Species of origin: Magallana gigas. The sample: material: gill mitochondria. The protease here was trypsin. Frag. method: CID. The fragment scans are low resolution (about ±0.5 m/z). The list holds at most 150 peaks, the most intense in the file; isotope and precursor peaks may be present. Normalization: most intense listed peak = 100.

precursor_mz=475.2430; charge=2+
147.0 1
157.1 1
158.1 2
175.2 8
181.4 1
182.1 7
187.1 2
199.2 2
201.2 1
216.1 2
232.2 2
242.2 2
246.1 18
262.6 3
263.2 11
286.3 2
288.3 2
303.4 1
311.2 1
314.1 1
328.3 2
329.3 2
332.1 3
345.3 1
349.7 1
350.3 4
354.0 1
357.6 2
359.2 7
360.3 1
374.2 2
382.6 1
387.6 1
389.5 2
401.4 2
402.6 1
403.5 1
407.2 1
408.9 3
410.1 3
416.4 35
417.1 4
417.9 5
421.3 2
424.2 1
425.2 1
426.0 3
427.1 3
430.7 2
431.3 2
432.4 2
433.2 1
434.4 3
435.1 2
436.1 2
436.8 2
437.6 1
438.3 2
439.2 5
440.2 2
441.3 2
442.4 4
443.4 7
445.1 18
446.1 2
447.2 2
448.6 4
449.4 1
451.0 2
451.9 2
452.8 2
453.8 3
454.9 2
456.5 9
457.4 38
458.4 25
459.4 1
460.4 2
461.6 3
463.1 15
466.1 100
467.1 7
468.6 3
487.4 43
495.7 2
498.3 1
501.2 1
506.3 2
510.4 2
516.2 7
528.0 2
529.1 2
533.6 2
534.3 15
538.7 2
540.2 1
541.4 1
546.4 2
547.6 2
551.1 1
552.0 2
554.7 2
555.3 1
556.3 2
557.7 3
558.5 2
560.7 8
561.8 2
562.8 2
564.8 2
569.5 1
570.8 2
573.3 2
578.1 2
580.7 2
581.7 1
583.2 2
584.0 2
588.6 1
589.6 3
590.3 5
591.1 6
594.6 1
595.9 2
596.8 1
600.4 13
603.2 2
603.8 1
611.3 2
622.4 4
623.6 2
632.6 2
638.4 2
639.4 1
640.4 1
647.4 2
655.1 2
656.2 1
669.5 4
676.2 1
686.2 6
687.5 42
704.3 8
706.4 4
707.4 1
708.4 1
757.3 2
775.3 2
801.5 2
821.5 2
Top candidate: DM(ox)SLAGLAR (secure, 99%)
Elemental formula: C38H68N12O14S | Theoretical neutral mass: 948.4699 Da | Mass error: +1.7 ppm | Cleavages seen: 7 of 8 | Measured neutral mass: 948.471 Da | Residues whose order the peaks leave open: D1-M2
Fragment matches:
  175.2 y1
  246.1 y2
  359.2 y3
  416.4 y4
  487.4 y5
  600.4 y6
  687.5 y7
  263.2 b2
  463.1 b4
  534.3 b5
  704.3 b7
  775.3 b8
  669.5 y7-H2O
  332.1 b3-H2O
  445.1 b4-H2O
  516.2 b5-H2O
  757.3 b8-H2O
  466.1 precursor-H2O^2
  360.3 y3 isotope
  446.1 b4-H2O isotope